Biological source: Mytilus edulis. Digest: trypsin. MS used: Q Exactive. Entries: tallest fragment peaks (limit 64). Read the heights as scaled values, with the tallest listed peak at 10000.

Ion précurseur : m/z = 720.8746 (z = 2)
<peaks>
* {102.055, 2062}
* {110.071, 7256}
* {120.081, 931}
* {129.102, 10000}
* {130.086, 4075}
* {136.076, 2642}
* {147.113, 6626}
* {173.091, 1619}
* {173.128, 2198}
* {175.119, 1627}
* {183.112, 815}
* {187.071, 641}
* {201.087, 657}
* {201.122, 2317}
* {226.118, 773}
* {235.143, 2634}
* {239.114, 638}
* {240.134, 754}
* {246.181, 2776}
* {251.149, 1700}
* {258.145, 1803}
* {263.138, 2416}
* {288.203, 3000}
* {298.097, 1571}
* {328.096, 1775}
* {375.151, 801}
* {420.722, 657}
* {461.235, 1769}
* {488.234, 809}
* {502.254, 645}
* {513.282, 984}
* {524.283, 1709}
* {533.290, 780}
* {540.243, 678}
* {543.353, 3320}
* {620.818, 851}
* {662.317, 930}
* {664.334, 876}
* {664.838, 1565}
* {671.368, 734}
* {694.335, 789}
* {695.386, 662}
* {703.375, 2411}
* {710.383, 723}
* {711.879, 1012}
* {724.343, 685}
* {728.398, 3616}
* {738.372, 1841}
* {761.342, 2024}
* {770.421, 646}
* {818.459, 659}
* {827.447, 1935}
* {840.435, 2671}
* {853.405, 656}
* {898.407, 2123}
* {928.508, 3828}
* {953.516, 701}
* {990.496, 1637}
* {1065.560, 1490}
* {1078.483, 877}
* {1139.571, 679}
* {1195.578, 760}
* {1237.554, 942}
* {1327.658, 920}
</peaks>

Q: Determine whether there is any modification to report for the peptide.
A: Yes, specifically carbamidomethylation on C8.

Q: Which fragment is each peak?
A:
m/z 129.10: y1-H2O
m/z 110.07: Imm-H
m/z 147.11: y1
m/z 130.09: y1-NH3
m/z 543.35: y5
m/z 246.18: y2
m/z 840.44: y7
m/z 703.38: y6
m/z 201.12: b2
m/z 173.13: a2
m/z 898.41: b8
m/z 738.37: b7
m/z 251.15: internal-LH
m/z 298.10: internal-HC(cam)
m/z 711.88: precursor-H2O++
m/z 1327.66: y12
m/z 1078.48: b10-H2O
m/z 664.33: y12++
m/z 620.82: y11++
m/z 183.11: b2-H2O
m/z 488.23: b5
m/z 375.15: internal-STDA
m/z 1195.58: b11
m/z 710.38: a7
m/z 953.52: y8
m/z 1139.57: y10
m/z 420.72: y7++
m/z 187.07: internal-DA

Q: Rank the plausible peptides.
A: ISTDALHC(cam)PTVVK
Assignment confidence: highly likely, 90%

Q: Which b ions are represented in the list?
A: b2, b5, b7, b8 and b11.

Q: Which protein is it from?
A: Mitochondria-eating protein (MEDL_34499, A0A8S3SQH1), residues 306 to 318 (shared; other genes: 1).